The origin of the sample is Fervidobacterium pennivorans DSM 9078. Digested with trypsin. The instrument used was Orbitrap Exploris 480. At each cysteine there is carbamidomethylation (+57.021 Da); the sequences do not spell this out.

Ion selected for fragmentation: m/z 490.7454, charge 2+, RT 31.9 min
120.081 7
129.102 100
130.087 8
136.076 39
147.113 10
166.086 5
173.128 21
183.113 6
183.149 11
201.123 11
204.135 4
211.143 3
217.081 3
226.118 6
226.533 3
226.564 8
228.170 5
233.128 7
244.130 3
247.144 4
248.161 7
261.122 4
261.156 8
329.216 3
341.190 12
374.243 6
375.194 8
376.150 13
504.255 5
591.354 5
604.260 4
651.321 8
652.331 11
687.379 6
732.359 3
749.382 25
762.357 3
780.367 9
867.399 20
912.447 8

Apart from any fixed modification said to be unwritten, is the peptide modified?
Nope.

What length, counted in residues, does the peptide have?
Peptide length = 8 residues.

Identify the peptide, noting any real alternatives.
LSEFYHGK [very strong]

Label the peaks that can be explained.
120.081 F immonium; 129.102 y1-H2O; 130.087 y1-NH3; 136.076 Y immonium; 147.113 y1; 173.128 a2; 183.113 b2-H2O; 201.123 b2; 204.135 y2; 341.190 y3; 504.255 y4; 651.321 y5; 762.357 y6-H2O; 780.367 y6; 867.399 y7

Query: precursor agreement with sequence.
Since the calculated m/z is 490.7454, the error works out to -0.1 ppm.

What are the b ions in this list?
b2.

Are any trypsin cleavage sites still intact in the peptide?
No, none.